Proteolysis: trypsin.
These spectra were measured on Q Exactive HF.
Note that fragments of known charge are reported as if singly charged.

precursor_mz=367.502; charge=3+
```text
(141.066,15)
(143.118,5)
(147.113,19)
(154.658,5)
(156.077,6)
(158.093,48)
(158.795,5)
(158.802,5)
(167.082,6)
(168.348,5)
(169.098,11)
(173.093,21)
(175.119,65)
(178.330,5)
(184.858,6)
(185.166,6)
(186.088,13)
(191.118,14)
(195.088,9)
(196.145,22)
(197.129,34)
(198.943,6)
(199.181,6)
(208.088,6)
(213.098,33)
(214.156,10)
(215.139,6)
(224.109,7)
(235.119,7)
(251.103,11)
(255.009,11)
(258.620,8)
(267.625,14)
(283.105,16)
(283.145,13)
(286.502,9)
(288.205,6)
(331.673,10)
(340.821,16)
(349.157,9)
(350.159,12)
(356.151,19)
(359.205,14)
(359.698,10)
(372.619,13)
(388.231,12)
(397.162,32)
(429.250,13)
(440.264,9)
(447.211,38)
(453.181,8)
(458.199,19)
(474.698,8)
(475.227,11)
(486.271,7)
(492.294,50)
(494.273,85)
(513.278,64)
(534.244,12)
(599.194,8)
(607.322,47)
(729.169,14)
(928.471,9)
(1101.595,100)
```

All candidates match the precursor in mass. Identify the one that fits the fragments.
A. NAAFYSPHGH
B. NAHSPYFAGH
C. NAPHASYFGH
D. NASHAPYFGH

A = NAAFYSPHGH.

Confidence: 0.99
Assignments:
y1: 156.08
y2: 213.10
y3: 350.16
y4: 447.21
y4(2+): 224.11
y5: 534.24
y5(2+): 267.63
y6(2+): 349.16
b2: 186.09
y2-H2O: 195.09
y5-H2O(2+): 258.62
a2: 158.09